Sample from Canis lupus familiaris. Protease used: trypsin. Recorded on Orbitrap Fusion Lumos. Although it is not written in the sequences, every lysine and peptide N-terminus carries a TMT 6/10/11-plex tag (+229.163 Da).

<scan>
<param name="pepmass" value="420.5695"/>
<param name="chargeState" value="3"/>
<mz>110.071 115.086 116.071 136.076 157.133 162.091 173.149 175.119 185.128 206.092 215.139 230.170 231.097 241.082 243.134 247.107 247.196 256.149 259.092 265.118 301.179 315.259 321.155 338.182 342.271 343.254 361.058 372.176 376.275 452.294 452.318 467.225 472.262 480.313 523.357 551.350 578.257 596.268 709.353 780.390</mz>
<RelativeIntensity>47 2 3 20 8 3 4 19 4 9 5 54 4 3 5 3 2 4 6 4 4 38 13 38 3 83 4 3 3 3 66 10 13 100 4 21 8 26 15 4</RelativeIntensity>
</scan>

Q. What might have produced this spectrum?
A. IHALEEYR [almost certain]

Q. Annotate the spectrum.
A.
110.071 → imm. H
136.076 → imm. Y
157.133 → internal AL-CO
175.119 → y1
185.128 → internal AL
215.139 → internal LE-CO
230.170 → tag ion
231.097 → internal EE-CO
241.082 → internal EE-H2O
243.134 → internal LE
259.092 → internal EE
315.259 → a1
321.155 → y2-NH3
338.182 → y2
343.254 → b1
372.176 → internal LEE
452.318 → a2
467.225 → y3
480.313 → b2
523.357 → a3
551.350 → b3
578.257 → y4-H2O
596.268 → y4
709.353 → y5
780.390 → y6

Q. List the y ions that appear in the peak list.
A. y1, y2, y3, y4, y5 and y6.

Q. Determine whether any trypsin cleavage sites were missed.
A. Missed cleavages: none.

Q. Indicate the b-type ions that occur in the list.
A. b1, b2 and b3.